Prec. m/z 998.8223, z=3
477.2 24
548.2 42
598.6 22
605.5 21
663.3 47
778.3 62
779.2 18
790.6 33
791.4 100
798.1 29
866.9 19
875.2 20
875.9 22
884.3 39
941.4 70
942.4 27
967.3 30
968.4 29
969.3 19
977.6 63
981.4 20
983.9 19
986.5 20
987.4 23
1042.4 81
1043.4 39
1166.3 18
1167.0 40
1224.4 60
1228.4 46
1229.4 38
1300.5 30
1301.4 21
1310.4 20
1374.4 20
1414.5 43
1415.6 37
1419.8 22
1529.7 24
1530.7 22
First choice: VFK(tmt)QYANDNGVDGEWTYDDATK(tmt) [99%]
Modifications: a TMT 6/10/11-plex tag on K3 and a TMT 6/10/11-plex tag on K22
Calculated mass: 2993.4449 Da
Precursor error: +0.1 ppm
Matched intensity: 63%
Bond coverage: 12 of 21
From protein: Immunoglobulin G-binding protein G (spg, P06654)
Location: 255-276
Species: Streptococcus sp.
Observed mass: 2993.445 Da
Fragment assignments: 477.2: y2, 548.2: y3, 598.6: b8++, 663.3: y4, 778.3: y5, 779.2: y5 isotope, 790.6: b12++, 875.2: b14-H2O++ or b14-NH3++, 884.3: b14++, 941.4: y6, 942.4: y6 isotope, 1042.4: y7, 1043.4: y7 isotope, 1167.0: b18++, 1224.4: b19++, 1228.4: y8, 1229.4: y8 isotope, 1310.4: b21++, 1374.4: y20++, 1414.5: y10, 1415.6: y10 isotope, 1529.7: y11, 1530.7: y11 isotope

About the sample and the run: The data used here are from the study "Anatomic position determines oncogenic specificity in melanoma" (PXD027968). The origin of the sample is Homo sapiens. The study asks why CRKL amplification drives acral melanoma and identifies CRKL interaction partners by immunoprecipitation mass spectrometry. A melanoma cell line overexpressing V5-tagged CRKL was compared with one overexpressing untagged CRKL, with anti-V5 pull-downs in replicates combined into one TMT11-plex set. Sample details: strain: WM3918; material: melanoma cells; genotype: CRKL overexpression; extract: anti-V5 immunoprecipitation; multiplexed groups: V5-tagged CRKL bait (6 replicates) and untagged CRKL control (5 replicates). The protein sample was treated with trypsin for digestion. Tandem mass spectra were obtained on Orbitrap Fusion Lumos by means of CID fragmentation. Fragment m/z values are accurate only to about 0.5.